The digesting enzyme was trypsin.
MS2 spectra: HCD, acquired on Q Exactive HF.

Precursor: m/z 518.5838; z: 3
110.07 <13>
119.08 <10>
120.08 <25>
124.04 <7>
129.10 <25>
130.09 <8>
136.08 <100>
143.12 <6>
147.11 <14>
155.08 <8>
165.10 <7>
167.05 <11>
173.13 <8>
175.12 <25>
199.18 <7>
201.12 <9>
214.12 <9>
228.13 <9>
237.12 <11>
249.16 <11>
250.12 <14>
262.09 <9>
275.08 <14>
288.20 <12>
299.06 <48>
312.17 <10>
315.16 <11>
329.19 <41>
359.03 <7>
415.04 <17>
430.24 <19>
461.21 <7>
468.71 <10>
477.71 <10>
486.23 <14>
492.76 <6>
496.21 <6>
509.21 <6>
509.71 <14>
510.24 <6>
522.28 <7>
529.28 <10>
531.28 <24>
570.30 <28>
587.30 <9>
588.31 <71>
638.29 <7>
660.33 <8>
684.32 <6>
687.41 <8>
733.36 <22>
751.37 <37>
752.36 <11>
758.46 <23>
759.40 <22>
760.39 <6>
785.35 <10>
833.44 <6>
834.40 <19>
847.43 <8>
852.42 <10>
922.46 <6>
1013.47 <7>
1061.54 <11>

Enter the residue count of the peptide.
It has 16 residues.

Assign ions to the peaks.
y1+ (175.12) | y3+ (329.19) | y3++ (165.10) | y4+ (430.24) | y5+ (531.28) | y6+ (588.31) | y7+ (751.37) | y8+ (852.42) | b3+ (214.12) | b4+ (315.16) | y3-NH3+ (312.17) | y6-H2O+ (570.30) | y7-H2O+ (733.36) | y8-H2O+ (834.40) | y11-H2O+ (1061.54) | b9-H2O+ (785.35) | int PG (155.08) | int VT-CO (173.13) | int VT (201.12) | int GGL (228.13) | int TC[Carbamidomethyl] (262.09) | int C[Carbamidomethyl]GG (275.08) | Imm-Y (136.08)

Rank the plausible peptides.
GGVTC[Carbamidomethyl]GGLTYGTTPGR
Confidence in the match: 99%

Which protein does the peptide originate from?
Keratin, type II cuticular Hb5 (Krt85, Q9Z2T6, Mus musculus), residues 450 to 465; number of other genes with the same peptide: 1.

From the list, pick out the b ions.
b3 and b4.

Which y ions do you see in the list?
y1, y3, y4, y5, y6, y7 and y8.